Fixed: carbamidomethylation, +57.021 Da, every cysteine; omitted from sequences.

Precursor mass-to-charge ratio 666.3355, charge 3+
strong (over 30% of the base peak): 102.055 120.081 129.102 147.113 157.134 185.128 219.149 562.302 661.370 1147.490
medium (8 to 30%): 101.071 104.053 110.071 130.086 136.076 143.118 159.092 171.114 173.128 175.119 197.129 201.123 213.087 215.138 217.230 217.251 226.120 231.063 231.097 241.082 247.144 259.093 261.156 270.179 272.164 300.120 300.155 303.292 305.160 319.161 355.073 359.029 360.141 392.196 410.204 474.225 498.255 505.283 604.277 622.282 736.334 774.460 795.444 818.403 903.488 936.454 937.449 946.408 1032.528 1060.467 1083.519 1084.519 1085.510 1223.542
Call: FR(+0.98)SETITEEELVGLMNK (high)
Mods: citrullination on R2
Formula: C86H141N21O31S
Share of listed intensity explained: 42%
Neutral mass: 1995.985 Da
Labelled peaks: 102.055 Imm-E, 104.053 Imm-M, 120.081 Imm-F, 129.102 y1-H2O, 130.086 y1-NH3, 147.113 y1, 261.156 y2, 270.179 internal-LVG, 305.160 b2, 360.141 internal-TEE, 392.196 b3, 410.204 b7-NH3 2+, 474.225 b8-H2O 2+, 505.283 y4, 562.302 y5, 604.277 b5-H2O, 622.282 b5, 661.370 y6, 774.460 y7, 818.403 b7-H2O, 903.488 y8, 1032.528 y9, 1223.542 b10

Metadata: Sample species: Homo sapiens. Sample conditions: material: brain tissue; clinical group: idiopathic Parkinson's disease. Proteins were cut into peptides with trypsin. How were the spectra acquired? On Q Exactive HF, using HCD.